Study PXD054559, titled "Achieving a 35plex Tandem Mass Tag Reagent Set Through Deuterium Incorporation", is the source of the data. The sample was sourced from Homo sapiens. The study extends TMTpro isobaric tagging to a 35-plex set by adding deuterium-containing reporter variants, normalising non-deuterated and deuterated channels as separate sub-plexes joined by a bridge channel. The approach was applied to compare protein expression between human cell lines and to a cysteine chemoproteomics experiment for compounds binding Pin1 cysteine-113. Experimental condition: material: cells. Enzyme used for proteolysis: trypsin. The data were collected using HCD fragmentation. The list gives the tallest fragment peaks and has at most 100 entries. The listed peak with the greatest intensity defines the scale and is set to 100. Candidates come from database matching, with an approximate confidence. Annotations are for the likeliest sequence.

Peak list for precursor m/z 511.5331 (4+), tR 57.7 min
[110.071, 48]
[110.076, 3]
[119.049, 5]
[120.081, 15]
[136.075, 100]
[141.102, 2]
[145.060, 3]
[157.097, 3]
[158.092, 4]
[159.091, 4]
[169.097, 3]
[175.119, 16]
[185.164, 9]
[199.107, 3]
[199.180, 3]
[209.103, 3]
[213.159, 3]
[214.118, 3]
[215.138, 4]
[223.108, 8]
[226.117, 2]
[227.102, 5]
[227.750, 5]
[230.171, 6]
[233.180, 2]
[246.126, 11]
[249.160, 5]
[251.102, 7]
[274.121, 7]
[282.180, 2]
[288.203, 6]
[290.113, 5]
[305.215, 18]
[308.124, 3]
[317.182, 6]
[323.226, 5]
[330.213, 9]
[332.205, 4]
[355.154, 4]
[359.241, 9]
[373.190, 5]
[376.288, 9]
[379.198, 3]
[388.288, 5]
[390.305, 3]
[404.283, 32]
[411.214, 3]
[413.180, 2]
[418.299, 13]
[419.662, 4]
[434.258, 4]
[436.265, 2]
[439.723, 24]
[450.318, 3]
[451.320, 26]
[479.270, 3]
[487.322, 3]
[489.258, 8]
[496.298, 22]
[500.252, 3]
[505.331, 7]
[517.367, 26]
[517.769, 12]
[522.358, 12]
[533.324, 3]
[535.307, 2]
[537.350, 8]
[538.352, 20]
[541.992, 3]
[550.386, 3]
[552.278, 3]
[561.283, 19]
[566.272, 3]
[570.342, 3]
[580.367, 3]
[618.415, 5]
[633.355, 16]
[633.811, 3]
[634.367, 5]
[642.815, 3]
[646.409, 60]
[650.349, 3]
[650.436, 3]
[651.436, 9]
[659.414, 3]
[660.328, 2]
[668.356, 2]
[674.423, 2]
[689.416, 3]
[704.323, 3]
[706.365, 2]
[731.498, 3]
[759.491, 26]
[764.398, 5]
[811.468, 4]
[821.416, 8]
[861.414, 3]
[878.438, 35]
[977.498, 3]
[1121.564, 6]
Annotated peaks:
175.119 → y(1)
288.203 → y(2)
359.241 → y(3)
496.298 → y(4)
633.355 → y(5)
317.182 → y(5)++
764.398 → y(6)
821.416 → y(7)
411.214 → y(7)++
878.438 → y(8)
439.723 → y(8)++
977.498 → y(9)
489.258 → y(9)++
517.769 → y(10)++
1121.564 → y(11)
561.283 → y(11)++
642.815 → y(12)++
404.283 → b(1)
517.367 → b(2)
646.409 → b(3)
759.491 → b(4)
158.092 → y(1)-NH3
479.270 → y(4)-NH3
861.414 → y(8)-NH3
552.278 → y(11)-H2O++
633.811 → y(12)-H2O++
376.288 → a(1)
618.415 → a(3)
731.498 → a(4)
145.060 → internal-SG
157.097 → internal-GV
209.103 → internal-HA
214.118 → internal-GVG
223.108 → internal-YS-CO
251.102 → internal-YS
290.113 → internal-YSG-H2O
308.124 → internal-YSG
110.071 → imm(H)
136.075 → imm(Y)
305.215 → whole tag
Candidate peptides:
1. [+304.2071]-VLELYSGVGGMHHALR	almost certain, 99%
PTMs: a TMTpro tag on the N-terminus
Cleavages seen: 15 of 15
Taxon: Homo sapiens
Observed mass: 2042.103 Da
Order not shown by the fragments: none